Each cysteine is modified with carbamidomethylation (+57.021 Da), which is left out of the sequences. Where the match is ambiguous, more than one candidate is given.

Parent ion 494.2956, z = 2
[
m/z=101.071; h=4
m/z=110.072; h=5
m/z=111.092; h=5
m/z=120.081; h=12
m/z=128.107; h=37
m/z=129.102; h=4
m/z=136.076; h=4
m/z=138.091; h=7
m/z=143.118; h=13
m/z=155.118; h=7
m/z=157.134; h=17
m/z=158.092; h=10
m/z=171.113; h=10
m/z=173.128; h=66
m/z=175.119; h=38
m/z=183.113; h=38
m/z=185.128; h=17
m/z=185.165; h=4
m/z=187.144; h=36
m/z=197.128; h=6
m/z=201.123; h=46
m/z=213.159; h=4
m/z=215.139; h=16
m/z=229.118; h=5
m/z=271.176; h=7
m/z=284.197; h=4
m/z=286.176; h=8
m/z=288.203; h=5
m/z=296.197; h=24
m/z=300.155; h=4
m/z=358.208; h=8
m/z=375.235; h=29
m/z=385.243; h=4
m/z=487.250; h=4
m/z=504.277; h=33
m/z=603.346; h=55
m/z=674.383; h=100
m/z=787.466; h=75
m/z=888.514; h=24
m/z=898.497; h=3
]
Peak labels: {"y6": 674.383, "y7": 787.466, "a2": 173.128, "y5": 603.346, "b2": 201.123, "y1": 175.119, "b2-H2O": 183.113, "int(TL-CO)": 187.144, "y4": 504.277, "y3": 375.235, "y8": 888.514, "b3-H2O": 296.197, "int(LA)": 185.128, "int(LA-CO)": 157.134, "int(TL)": 215.139, "int(AV-CO)": 143.118, "y1-NH3": 158.092, "int(AV)": 171.113, "int(TLA)": 286.176, "y3-NH3": 358.208, "y2-NH3": 271.176, "int(TL-H2O)": 197.128, "y2": 288.203, "int(VE)": 229.118, "b4": 385.243, "y4-NH3": 487.250, "int(LAV)": 284.197, "int(AVE)": 300.155}
Proposed sequence: VTLAVESLR (confidence 99%)
Mods: none
Bond coverage: 8 of 8
Cleavage: one end was not made by the enzyme
Order not shown by the fragments: none

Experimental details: Species of origin: Synechococcus elongatus PCC 7942 = FACHB-805. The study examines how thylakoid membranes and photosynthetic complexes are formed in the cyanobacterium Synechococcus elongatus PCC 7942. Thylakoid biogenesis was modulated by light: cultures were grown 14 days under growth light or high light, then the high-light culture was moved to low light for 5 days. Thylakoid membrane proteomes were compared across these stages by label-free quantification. Sample details: strain: PCC 7942; material: isolated thylakoid membranes; genotype: wild type; medium: BG11; treatment: growth light (40 µmol photons m-2 s-1); time: 14 days. Digestion: trypsin. MS/MS acquired on Q Exactive.